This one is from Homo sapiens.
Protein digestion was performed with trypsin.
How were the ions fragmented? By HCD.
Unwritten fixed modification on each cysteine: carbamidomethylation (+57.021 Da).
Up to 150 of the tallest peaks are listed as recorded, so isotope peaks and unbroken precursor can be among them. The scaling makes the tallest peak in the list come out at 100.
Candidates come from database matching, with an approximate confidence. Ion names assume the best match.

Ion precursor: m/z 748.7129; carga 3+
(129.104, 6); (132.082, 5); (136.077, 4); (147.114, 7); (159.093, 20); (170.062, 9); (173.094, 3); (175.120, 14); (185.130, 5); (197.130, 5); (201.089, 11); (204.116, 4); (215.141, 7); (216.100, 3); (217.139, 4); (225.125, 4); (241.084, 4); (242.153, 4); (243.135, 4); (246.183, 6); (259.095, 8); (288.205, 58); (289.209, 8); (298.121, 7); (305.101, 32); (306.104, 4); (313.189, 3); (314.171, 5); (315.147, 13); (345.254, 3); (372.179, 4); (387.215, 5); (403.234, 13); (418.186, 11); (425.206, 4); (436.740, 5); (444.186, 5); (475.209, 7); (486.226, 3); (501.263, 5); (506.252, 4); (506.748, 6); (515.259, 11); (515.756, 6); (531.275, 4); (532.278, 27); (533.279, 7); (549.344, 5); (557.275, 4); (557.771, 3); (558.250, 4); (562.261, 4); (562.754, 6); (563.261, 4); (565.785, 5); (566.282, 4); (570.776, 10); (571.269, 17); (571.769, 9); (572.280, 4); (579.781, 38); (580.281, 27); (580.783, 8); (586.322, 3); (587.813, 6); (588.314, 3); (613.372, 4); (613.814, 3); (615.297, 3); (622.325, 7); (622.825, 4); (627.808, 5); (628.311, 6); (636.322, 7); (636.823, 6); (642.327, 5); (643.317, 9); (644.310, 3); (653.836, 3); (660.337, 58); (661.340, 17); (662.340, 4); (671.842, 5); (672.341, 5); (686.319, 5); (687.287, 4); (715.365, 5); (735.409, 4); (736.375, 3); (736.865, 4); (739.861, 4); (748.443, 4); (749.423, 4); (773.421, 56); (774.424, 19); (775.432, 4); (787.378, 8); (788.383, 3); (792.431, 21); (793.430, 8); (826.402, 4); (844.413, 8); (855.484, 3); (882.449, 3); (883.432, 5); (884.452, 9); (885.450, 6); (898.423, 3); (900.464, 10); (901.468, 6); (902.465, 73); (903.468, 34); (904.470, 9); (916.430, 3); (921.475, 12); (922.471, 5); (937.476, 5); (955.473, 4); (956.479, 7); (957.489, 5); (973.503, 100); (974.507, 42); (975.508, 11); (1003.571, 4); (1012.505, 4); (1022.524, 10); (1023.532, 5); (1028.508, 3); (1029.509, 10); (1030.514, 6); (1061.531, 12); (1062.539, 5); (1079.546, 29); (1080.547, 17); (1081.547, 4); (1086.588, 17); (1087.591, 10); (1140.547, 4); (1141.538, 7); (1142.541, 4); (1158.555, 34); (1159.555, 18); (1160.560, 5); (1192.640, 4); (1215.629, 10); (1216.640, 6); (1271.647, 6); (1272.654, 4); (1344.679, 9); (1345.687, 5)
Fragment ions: {"973.503": "y8", "902.465": "y7", "288.205": "y2", "660.337": "y5", "773.421": "y6", "974.507": "y8 isotope", "579.781": "b9²⁺", "1158.555": "b9", "903.468": "y7 isotope", "580.281": "b9²⁺ isotope", "532.278": "y4", "159.093": "Imm-W", "774.424": "y6 isotope", "1159.555": "b9 isotope", "661.340": "y5 isotope", "571.269": "b9-NH3²⁺", "1086.588": "y9", "175.120": "y1", "403.234": "y3", "315.147": "b2", "201.089": "int. AE", "975.508": "y8 2nd isotope", "515.259": "b8²⁺", "900.464": "b7", "1029.509": "b8", "1215.629": "y10", "1087.591": "y9 isotope", "570.776": "b9-H2O²⁺", "571.769": "b9-NH3²⁺ isotope", "884.452": "y7-H2O", "643.317": "y5-NH3", "1344.679": "y11", "904.470": "y7 2nd isotope", "787.378": "b6", "259.095": "int. EE", "289.209": "y2 isotope", "580.783": "b9²⁺ 2nd isotope", "298.121": "b2-NH3", "636.322": "b10²⁺", "956.479": "y8-NH3", "215.141": "int. TL", "533.279": "y4 isotope", "1030.514": "b8 isotope", "1216.640": "y10 isotope", "515.756": "b8²⁺ isotope", "636.823": "b10²⁺ isotope", "628.311": "b10-NH3²⁺ isotope", "506.748": "b8-NH3²⁺", "885.450": "y7-H2O isotope", "901.468": "b7 isotope", "1271.647": "b10", "627.808": "b10-NH3²⁺", "197.130": "int. TL-H2O", "957.489": "y8-NH3 isotope", "1160.560": "b9 2nd isotope", "672.341": "b11²⁺ isotope", "185.130": "int. IA", "314.171": "int. EIA", "883.432": "b7-NH3", "642.327": "y5-H2O", "444.186": "b3", "387.215": "y6²⁺", "1345.687": "y11 isotope", "671.842": "b11²⁺", "241.084": "int. EE-H2O", "243.135": "int. LE", "1272.654": "b10 isotope", "662.340": "y5 2nd isotope", "372.179": "int. LEE", "775.432": "y6 2nd isotope", "1140.547": "b9-H2O", "242.153": "int. LQ", "225.125": "int. LE-H2O", "506.252": "b8-H2O²⁺", "173.094": "int. AE-CO", "788.383": "b6 isotope", "882.449": "b7-H2O", "216.100": "int. NT", "486.226": "int. LQED"}
Interpretation: WQEKNTLEEIAELQEDIR (0.99)
PTMs: none; Monoisotopic mass: 2243.1070 Da; Intensity explained: 71%; Bonds covered: 14 of 17; Source protein: Tektin-2 (TEKT2, Q9UIF3); Taxon: Homo sapiens